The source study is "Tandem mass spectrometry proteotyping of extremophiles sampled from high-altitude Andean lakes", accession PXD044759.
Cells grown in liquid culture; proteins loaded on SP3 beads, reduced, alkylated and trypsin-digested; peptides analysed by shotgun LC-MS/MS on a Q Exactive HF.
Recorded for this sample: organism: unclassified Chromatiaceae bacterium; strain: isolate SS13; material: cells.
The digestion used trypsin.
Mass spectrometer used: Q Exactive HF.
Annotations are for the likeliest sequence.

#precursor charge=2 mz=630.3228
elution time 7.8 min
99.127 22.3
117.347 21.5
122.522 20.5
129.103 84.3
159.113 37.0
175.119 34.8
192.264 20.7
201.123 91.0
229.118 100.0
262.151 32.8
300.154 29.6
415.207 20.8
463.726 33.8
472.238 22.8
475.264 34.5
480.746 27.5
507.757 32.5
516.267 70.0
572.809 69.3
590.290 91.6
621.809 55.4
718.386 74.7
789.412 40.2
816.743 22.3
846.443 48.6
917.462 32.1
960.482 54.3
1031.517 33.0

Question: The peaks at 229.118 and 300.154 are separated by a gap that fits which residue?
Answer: The distance between the peaks is 71.036, which fits the residue mass of alanine (A), 71.037.

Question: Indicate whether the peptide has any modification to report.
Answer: No, none to report.

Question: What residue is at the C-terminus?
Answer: It is arginine (R).

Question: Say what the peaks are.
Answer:
- 175.119: y1
- 262.151: y2
- 475.264: y4
- 590.290: y5
- 718.386: y6
- 846.443: y7
- 960.482: y8
- 480.746: y8(2+)
- 1031.517: y9
- 516.267: y9(2+)
- 572.809: y10(2+)
- 229.118: b2
- 300.154: b3
- 415.207: y7-17(2+)
- 472.238: y8-17(2+)
- 507.757: y9-17(2+)
- 201.123: a2
- 621.809: parent-17(2+)

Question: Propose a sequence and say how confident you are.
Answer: DLANQKDNVSR (confidence 0.99)

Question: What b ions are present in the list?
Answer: b2 and b3.

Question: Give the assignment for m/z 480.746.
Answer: The ion at m/z 480.746 is y8(2+), corresponding to the last 8 residues (NQKDNVSR), charge 2+.

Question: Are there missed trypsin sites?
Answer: The chain stayed uncut after K6, which makes 1.